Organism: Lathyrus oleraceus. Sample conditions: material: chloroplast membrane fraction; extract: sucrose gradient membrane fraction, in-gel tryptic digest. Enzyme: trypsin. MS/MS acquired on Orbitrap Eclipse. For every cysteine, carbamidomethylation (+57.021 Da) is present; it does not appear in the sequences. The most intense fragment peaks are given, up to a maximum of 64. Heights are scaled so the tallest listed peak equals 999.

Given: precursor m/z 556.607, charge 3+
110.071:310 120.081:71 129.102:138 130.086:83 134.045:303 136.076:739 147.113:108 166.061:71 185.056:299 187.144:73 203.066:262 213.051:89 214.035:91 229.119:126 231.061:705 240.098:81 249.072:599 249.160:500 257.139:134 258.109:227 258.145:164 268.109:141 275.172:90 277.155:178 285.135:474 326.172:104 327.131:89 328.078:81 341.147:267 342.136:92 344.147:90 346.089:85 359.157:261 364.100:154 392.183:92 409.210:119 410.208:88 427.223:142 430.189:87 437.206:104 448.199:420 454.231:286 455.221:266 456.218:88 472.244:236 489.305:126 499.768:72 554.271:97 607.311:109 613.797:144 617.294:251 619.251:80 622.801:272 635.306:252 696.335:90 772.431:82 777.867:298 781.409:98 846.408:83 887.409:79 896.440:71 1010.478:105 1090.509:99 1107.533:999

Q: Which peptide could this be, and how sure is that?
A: {"IYFHPNDYETLQK": "almost certain, 99%"}

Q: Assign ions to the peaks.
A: y1 147.113, y2 275.172, y4 489.305, y6 781.409, y7 896.440, y8 1010.478, y9 1107.533, y9^2+ 554.271, y10^2+ 622.801, y11^2+ 696.335, y12^2+ 777.867, b2 277.155, b7 887.409, y1-H2O 129.102, y1-NH3 130.086, y2-NH3 258.145, y9-NH3 1090.509, y10-H2O^2+ 613.797, a2 249.160, int. PND 327.131, int. YFH 448.199, imm H 110.071, imm F 120.081, imm Y 136.076
Likely interfering peptide: QETIYIDDD (2+, m/z 556.24): y1 134.045, y2 249.072, b2 258.109, b3 359.157, y3 364.100, b4 472.244, b5 635.306